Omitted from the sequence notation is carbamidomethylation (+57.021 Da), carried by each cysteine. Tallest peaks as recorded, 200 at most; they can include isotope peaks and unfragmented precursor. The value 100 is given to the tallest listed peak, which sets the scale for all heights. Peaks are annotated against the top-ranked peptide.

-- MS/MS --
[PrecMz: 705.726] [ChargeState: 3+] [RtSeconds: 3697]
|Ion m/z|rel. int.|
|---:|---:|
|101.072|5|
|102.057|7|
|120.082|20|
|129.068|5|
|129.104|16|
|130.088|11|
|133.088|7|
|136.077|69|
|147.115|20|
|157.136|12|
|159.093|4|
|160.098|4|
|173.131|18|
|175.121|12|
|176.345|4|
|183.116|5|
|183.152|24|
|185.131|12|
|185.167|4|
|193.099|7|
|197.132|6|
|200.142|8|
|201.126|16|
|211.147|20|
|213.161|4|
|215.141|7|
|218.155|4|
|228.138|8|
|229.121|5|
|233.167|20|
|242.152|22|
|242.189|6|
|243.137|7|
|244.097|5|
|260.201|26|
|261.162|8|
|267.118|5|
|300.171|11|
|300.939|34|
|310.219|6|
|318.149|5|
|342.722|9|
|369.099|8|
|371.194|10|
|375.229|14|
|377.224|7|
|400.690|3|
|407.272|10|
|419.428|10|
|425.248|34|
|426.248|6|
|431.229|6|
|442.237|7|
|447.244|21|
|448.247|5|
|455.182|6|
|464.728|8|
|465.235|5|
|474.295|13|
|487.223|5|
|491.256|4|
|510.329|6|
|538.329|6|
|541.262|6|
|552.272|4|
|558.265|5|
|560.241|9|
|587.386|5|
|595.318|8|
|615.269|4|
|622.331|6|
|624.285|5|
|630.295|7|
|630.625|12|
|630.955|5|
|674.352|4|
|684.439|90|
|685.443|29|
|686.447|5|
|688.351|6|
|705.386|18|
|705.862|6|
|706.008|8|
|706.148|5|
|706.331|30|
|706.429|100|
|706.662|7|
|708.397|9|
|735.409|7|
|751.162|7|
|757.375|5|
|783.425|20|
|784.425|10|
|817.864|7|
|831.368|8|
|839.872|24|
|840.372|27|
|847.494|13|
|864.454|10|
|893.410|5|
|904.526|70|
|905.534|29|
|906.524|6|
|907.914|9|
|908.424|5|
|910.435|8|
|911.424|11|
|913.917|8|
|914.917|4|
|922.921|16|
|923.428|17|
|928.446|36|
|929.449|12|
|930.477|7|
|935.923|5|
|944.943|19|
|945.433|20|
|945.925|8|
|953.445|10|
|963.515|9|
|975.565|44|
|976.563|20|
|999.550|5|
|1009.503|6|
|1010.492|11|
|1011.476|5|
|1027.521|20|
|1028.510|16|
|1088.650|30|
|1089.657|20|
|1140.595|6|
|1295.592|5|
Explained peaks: 101.072 a2, 102.057 imm(E), 129.068 b2, 129.104 y1-H2O, 130.088 y1-NH3, 136.077 imm(Y), 147.115 y1, 157.136 LA-CO internal, 173.131 SL-CO internal, 183.116 SL-H2O internal, 183.152 PL-CO internal, 185.131 LA internal, 185.167 VL-CO internal, 201.126 SL internal, 211.147 PL internal, 213.161 VL internal, 215.141 LE-CO internal, 229.121 LD internal, 242.152 b3, 242.189 y2-H2O, 243.137 LE internal, 260.201 y2, 310.219 PLV internal, 318.149 GYP internal, 342.722 y6++, 371.194 b4, 375.229 y3, 425.248 PLVD internal, 426.248 PLVD internal M+1, 442.237 b5, 474.295 y4, 538.329 PLVDI internal, 587.386 y5, 684.439 y6, 685.443 y6 M+1, 686.447 y6 M+2, 757.375 b8, 847.494 y7, 904.526 y8, 905.534 y8 M+1, 910.435 b10-H2O, 911.424 b10-NH3, 928.446 b10, 929.449 b10 M+1, 975.565 y9, 976.563 y9 M+1, 1009.503 b11-H2O, 1010.492 b11-NH3, 1027.521 b11, 1088.650 y10, 1089.657 y10 M+1, 1140.595 b12
Proposed peptide: AGLEASLDNGVLAGYPLVDIK
Reliability: 99%
PTMs: none; Chemical formula: C95H155N23O31; Calculated mass: 2114.1259 Da; Explained intensity: 52%; Bond coverage: 16 of 20; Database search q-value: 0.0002; Protein: Elongation factor G (fusA, A0AAW9K0S9); Order not fixed by the main ion series: A1-G2, S6-D8, N9-G10

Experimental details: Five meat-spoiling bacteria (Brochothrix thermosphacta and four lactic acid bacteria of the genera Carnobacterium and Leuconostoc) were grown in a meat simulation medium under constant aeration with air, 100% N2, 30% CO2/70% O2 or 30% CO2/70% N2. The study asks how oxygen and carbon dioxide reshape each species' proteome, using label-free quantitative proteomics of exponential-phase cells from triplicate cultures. Enzyme: trypsin. Instrument: Q Exactive HF-X; fragmentation: HCD.